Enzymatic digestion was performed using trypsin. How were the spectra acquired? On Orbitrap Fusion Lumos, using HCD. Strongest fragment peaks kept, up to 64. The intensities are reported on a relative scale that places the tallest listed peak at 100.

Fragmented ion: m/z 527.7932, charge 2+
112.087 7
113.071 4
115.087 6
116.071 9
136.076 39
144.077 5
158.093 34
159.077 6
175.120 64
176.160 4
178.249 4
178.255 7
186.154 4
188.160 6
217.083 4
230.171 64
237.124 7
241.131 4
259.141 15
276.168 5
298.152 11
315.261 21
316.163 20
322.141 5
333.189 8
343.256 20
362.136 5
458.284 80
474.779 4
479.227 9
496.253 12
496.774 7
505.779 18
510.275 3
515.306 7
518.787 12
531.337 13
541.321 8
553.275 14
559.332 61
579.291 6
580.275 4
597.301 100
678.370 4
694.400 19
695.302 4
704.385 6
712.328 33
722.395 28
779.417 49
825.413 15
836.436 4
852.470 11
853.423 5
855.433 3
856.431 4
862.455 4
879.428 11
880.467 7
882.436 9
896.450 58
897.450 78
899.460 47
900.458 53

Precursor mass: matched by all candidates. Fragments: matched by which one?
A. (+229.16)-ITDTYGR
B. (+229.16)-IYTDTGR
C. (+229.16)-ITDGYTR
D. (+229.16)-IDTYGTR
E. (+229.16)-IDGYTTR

Answer: D

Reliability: near certain
Annotation: {"112.087": "imm R-NH3", "136.076": "imm Y", "158.093": "y1-NH3", "159.077": "GT internal", "175.120": "y1", "217.083": "DT internal", "230.171": "cleaved tag", "259.141": "y2-NH3", "276.168": "y2", "315.261": "a1", "316.163": "y3-NH3", "322.141": "TYG internal", "333.189": "y3", "343.256": "b1", "458.284": "b2", "479.227": "y4-NH3", "496.253": "y4", "518.787": "parent-H2O++", "531.337": "a3", "541.321": "b3-H2O", "559.332": "b3", "579.291": "y5-H2O", "580.275": "y5-NH3", "597.301": "y5", "694.400": "a4", "695.302": "y6-NH3", "704.385": "b4-H2O", "712.328": "y6", "722.395": "b4", "779.417": "b5", "852.470": "a6", "862.455": "b6-H2O", "880.467": "b6"}